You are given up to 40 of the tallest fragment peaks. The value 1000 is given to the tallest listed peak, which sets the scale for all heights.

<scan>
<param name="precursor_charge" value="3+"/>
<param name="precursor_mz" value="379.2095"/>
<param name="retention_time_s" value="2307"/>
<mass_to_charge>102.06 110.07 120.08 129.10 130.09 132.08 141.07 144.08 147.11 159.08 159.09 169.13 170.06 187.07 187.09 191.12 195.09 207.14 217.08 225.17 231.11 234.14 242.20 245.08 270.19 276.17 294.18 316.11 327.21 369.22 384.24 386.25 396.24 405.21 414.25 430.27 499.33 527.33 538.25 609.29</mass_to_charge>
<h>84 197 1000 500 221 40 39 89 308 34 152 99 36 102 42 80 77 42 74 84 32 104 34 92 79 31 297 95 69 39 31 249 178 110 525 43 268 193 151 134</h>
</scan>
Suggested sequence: RLGSLADEFK
Posterior probability: 99%
Modified residues: none
Molecular formula: C50H82N14O16
Theoretical neutral mass: 1134.6033 Da
Mass error: +2.9 ppm
Taxon: Mus musculus
Precursor neutral mass: 1134.607 Da
Assignments:
102.06  imm E
120.08  imm F
129.10  y1-H2O+
130.09  y1-NH3+
147.11  y1+
159.08  internal-AD-CO
187.07  internal-AD
217.08  internal-DE-CO
242.20  a2+
245.08  internal-DE
270.19  b2+
276.17  y2-H2O+
294.18  y2+
316.11  internal-ADE
327.21  b3+
386.25  a4+
396.24  b4-H2O+
405.21  y3-H2O+
414.25  b4+
499.33  a5+
527.33  b5+
538.25  y4+
609.29  y5+

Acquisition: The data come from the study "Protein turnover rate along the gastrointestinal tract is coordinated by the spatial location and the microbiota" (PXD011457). The sample was prepared from Mus musculus. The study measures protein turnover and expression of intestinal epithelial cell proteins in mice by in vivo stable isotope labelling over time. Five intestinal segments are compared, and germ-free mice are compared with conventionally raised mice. Sample details: fraction: SAX fraction pH 3. Cleavage enzyme: trypsin. Fragmentation was done with HCD.